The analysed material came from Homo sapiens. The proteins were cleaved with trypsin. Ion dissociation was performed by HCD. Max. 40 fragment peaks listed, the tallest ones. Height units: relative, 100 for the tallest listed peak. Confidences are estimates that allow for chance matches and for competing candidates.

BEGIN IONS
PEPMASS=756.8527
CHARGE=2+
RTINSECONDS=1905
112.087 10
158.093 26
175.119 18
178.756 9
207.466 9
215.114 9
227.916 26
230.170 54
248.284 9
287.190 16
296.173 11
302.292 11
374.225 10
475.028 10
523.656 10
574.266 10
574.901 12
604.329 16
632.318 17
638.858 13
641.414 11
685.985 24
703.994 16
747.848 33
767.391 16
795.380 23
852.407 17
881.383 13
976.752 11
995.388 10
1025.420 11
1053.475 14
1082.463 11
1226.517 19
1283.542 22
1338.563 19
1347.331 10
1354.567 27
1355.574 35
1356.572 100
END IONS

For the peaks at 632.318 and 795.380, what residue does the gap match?
The residue matching the gap of 163.062 is tyrosine (Y), residue mass 163.063.

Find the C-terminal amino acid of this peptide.
It is arginine (R).

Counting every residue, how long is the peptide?
It has 17 residues.

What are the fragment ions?
175.119 y1+
574.266 y8+
881.383 y11+
1025.420 y13+
1082.463 y14+
1226.517 y16+
287.190 b1+
374.225 b2+
632.318 b6+
795.380 b7+
852.407 b8+
1053.475 b11+
1338.563 b16+
158.093 y1-NH3+
215.114 y2-NH3+
747.848 parent-H2O++
112.087 imm. R-NH3
230.170 tag ion

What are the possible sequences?
1. [+229.1629]-GSGGGSYGSGGGGGGGR [0.99]

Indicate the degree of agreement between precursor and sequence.
Using the theoretical m/z of 756.8531, one obtains an error of -0.5 ppm.